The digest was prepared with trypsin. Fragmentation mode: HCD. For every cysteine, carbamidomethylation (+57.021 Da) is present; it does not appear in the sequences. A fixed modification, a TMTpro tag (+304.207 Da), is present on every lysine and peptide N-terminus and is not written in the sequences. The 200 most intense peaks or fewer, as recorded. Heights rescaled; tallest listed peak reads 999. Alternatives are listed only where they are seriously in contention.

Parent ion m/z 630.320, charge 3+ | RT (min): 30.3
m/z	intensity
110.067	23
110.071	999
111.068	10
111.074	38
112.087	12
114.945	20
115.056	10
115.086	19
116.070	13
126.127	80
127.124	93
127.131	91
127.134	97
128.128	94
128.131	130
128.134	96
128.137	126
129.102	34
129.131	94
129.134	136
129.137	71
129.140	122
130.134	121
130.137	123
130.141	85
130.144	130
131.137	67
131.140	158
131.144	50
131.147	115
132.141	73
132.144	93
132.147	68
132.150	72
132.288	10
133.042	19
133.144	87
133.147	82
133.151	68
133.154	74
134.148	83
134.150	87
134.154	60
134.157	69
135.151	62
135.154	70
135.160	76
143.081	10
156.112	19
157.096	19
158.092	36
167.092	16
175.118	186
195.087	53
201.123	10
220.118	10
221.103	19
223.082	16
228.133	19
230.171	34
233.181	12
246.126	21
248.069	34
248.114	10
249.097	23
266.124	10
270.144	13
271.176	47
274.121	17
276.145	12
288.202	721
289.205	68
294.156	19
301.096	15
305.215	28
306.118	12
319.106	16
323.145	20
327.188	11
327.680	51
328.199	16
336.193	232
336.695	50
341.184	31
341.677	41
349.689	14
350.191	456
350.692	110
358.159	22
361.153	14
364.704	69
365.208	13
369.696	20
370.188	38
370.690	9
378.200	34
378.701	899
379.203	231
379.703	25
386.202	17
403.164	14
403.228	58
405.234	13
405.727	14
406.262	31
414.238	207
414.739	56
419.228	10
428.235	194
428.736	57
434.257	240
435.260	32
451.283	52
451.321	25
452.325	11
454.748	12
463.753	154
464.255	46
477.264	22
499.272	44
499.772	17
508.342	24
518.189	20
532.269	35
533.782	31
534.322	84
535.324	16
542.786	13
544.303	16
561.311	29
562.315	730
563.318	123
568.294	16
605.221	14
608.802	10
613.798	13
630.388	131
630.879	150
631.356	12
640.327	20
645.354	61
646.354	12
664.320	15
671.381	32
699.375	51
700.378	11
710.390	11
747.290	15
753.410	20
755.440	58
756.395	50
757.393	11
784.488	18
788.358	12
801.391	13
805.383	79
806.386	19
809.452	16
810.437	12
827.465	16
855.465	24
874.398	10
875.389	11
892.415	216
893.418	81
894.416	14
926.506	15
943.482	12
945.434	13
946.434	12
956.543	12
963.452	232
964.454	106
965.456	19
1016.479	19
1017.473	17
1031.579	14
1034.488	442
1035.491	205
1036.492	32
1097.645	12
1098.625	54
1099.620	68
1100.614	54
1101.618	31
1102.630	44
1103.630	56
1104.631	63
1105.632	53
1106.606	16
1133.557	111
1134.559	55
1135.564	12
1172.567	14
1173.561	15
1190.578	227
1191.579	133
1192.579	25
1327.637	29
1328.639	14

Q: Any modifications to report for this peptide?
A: Negative.

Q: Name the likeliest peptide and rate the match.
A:
1. EQHGVAASCLEDLR | 99%

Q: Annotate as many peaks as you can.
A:
y1+ 175.118
y2+ 288.202
y3+ 403.228
y4+ 532.269
y5+ 645.354
y6+ 805.383
y7+ 892.415
y8+ 963.452
y9+ 1034.488
y10+ 1133.557
y11+ 1190.578
y12+ 1327.637
y12++ 664.320
b1+ 434.257
b2+ 562.315
b3+ 699.375
b3++ 350.191
b4+ 756.395
b4++ 378.701
b5+ 855.465
b5++ 428.235
b6+ 926.506
b6++ 463.753
b7++ 499.272
b8++ 542.786
y1-NH3+ 158.092
y2-NH3+ 271.176
y3-NH3+ 386.202
y6-NH3+ 788.358
y7-H2O+ 874.398
y7-NH3+ 875.389
y8-H2O+ 945.434
y9-H2O+ 1016.479
y11-H2O+ 1172.567
y11-NH3+ 1173.561
b2-H2O+ 544.303
b3-H2O++ 341.184
b3-NH3++ 341.677
b4-H2O++ 369.696
b4-NH3++ 370.188
b5-H2O++ 419.228
b6-H2O++ 454.748
b8-H2O++ 533.782
b9-H2O++ 613.798
a1+ 406.262
a2+ 534.322
a3+ 671.381
a5+ 827.465
internal AA-CO 115.086
internal GV-CO 129.102
internal AA 143.081
internal GV 157.096
internal HG-CO 167.092
internal HG 195.087
internal GVA 228.133
internal CL-CO 246.126
internal SC 248.069
internal QH 266.124
internal CL 274.121
internal HGV 294.156
internal ASC-H2O 301.096
internal ASC 319.106
internal QHG 323.145
internal LED 358.159
internal SCL 361.153
internal CLE 403.164
internal CLED 518.189
imm(H) 110.071
imm(R-NH3) 112.087
imm(C(cam)) 133.042
whole tag 305.215
reporter ion 126.127
reporter ion 127.124
reporter ion 127.131
reporter ion 127.134
reporter ion 128.128
reporter ion 128.131
reporter ion 128.134
reporter ion 128.137
reporter ion 129.131
reporter ion 129.134
reporter ion 129.137
reporter ion 129.140
reporter ion 130.134
reporter ion 130.137
reporter ion 130.141
reporter ion 130.144
reporter ion 131.137
reporter ion 131.140
reporter ion 131.144
reporter ion 131.147
reporter ion 132.141
reporter ion 132.144
reporter ion 132.147
reporter ion 132.150
reporter ion 133.144
reporter ion 133.147
reporter ion 133.151
reporter ion 133.154
reporter ion 134.148
reporter ion 134.150
reporter ion 134.154
reporter ion 134.157
reporter ion 135.151
reporter ion 135.154
reporter ion 135.160
imm(H) isotope 111.074
y2+ isotope 289.205
b3++ isotope 350.692
b4-NH3++ isotope 370.690
b4++ isotope 379.203
b4++ 2nd isotope 379.703
b5++ isotope 428.736
b1+ isotope 435.260
b6++ isotope 464.255
b7++ isotope 499.772
a2+ isotope 535.324
b2+ isotope 563.318
y5+ isotope 646.354
b3+ isotope 700.378
b4+ isotope 757.393
y6+ isotope 806.386
y7+ isotope 893.418
y7+ 2nd isotope 894.416
y8-H2O+ isotope 946.434
y8+ isotope 964.454
y8+ 2nd isotope 965.456
y9+ isotope 1035.491
y9+ 2nd isotope 1036.492
y10+ isotope 1134.559
y10+ 2nd isotope 1135.564
y11+ isotope 1191.579
y11+ 2nd isotope 1192.579
y12+ isotope 1328.639

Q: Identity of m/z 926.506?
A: It is b6+ at m/z 926.506: the first 6 residues (EQHGVA), charge 1+.

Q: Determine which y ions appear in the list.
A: y1, y2, y3, y4, y5, y6, y7, y8, y9, y10, y11 and y12.

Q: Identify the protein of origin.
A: DNA fragmentation factor subunit alpha (DFFA, O00273), residues 30 to 43.